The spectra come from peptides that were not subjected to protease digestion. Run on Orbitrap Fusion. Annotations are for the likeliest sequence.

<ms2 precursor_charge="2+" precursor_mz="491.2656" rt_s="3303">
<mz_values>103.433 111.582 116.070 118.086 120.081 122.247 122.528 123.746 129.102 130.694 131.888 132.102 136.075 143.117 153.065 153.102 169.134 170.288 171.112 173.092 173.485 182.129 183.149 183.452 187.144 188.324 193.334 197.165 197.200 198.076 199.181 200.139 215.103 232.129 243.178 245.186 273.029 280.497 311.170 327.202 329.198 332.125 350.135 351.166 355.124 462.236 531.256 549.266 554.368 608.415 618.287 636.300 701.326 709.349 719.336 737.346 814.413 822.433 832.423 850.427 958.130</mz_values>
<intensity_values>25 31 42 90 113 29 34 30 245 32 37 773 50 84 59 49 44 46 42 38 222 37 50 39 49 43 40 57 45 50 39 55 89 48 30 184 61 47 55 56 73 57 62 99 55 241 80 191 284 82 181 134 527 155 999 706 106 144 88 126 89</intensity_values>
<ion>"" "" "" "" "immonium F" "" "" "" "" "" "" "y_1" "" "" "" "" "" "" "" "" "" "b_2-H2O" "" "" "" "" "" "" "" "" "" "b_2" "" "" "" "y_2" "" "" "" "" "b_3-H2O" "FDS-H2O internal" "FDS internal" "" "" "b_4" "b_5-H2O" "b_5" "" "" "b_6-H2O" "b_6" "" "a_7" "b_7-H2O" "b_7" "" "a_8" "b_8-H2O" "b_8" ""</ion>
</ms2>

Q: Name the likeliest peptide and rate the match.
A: {"KAFDSSTLL": "99%"}